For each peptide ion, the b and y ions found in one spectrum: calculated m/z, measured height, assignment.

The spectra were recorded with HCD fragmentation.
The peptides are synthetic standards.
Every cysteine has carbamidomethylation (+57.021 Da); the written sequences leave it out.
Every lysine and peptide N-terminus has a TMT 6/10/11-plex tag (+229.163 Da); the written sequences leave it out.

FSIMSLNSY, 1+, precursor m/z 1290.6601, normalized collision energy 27
269.113	10	y2
377.239	160	b1
464.271	280	b2
577.355	629	b3
583.272	10	y5
708.395	889	b4
714.313	30	y6
795.427	889	b5
827.397	20	y7
908.511	969	b6
914.429	30	y8
1022.554	999	b7
1109.586	759	b8

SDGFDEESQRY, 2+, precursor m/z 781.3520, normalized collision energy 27
182.081	30	y1
317.202	110	b1
338.182	20	y2
432.229	589	b2
466.241	60	y3
489.251	60	b3
553.273	300	y4
636.319	150	b4
682.315	260	y5
690.815	330	b10^2+
751.346	999	b5
811.358	899	y6
880.389	400	b6
926.385	70	y7
1009.431	559	b7
1073.453	40	y8
1096.463	180	b8
1130.475	739	y9
1224.522	140	b9
1245.502	150	y10

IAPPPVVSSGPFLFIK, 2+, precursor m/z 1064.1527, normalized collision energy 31
343.254	190	b1
376.276	130	y1
414.291	669	b2
489.360	50	y2
511.344	80	b3
636.428	50	y3
749.512	20	y4
760.458	70	y12^2+
804.518	20	b6
808.984	250	y13^2+
857.511	999	y14^2+
893.029	140	y15^2+
903.586	50	b7
993.633	20	y6
1050.655	40	y7
1137.687	50	y8
1224.719	100	y9
1323.787	60	y10
1491.877	10	b13
1519.909	80	y12
1616.961	130	y13
1714.014	380	y14
1752.030	10	b15
1785.051	90	y15

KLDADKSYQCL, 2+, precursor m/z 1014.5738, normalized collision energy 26
292.133	40	y2
587.428	200	b1
679.934	240	b6^2+
700.512	80	b2
723.450	200	b7^2+
804.982	400	b8^2+
815.539	819	b3
869.011	789	b9^2+
949.026	450	b10^2+
1001.603	999	b5
1027.544	879	y6
1142.571	70	y7
1213.608	599	y8
1328.635	70	y9
1441.719	120	y10

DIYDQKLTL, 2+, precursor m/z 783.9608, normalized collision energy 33
233.150	20	y2
345.197	579	b1
458.281	330	b2
611.348	649	b6^2+
621.345	160	b3
667.890	869	b7^2+
703.492	110	y4
718.414	659	b8^2+
736.371	999	b4
831.550	649	y5
864.430	100	b5
946.577	120	y6
1109.640	190	y7
1222.724	130	y8

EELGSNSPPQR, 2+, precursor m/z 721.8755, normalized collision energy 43
175.119	779	y1
303.178	49	y2
359.213	719	b1
400.230	146	y3
488.255	999	b2
497.283	987	y4
584.315	219	y5
601.339	378	b3
658.361	390	b4
698.358	110	y6
745.393	353	b5
785.390	85	y7
842.411	329	y8
859.436	512	b6
946.468	390	b7
955.496	317	y9
1084.538	219	y10

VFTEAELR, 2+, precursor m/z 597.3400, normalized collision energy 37
175.119	829	y1
288.203	999	y2
329.239	330	b1
417.246	30	y3
476.307	140	b2
488.283	190	y4
577.355	120	b3
617.325	60	y5
706.397	470	b4
718.373	90	y6
777.434	390	b5
865.441	310	y7
906.477	549	b6

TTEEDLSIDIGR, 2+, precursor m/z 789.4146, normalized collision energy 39
175.119	330	y1
232.140	80	y2
331.218	230	b1
345.224	999	y3
432.266	90	b2
460.251	50	y4
561.308	80	b3
573.336	20	y5
660.367	50	y6
690.351	70	b4
773.452	350	y7
805.378	450	b5
888.479	50	y8
918.462	120	b6
1005.494	140	b7
1017.521	50	y9
1118.578	30	b8
1146.564	40	y10
1233.605	220	b9
1247.611	100	y11
1403.710	70	b11

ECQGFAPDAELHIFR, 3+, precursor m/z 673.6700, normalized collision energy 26
175.119	60	y1
286.669	50	y4^2+
322.187	70	y2
343.211	40	y5^2+
359.213	20	b1
435.271	80	y3
443.251	100	y7^2+
500.764	30	y8^2+
519.243	30	b2
549.291	999	y9^2+
572.330	230	y4
584.809	200	y10^2+
647.302	90	b3
685.414	130	y5
704.323	729	b4
792.869	50	b12^2+
814.457	110	y6
851.392	500	b5
885.494	110	y7
922.429	789	b6
1000.521	130	y8
1097.574	769	y9
1134.509	50	b8
1168.611	130	y10
1334.588	30	b10

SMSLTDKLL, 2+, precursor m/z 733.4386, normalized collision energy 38
317.202	450	b1
448.243	310	b2
535.275	330	b3
602.444	999	y3
611.349	809	b7^2+
648.359	340	b4
667.891	619	b8^2+
717.471	150	y4
749.406	220	b5
818.518	290	y5
864.433	939	b6
931.603	120	y6
1018.635	190	y7
1149.675	180	y8

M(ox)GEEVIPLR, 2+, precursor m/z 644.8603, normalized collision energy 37
175.119	999	y1
288.203	20	y2
377.206	70	b1
385.256	390	y3
434.227	10	b2
498.340	110	y4
597.408	330	y5
692.312	200	b4
726.451	210	y6
791.381	250	b5
855.493	90	y7
904.465	150	b6
912.515	629	y8
1114.602	20	b8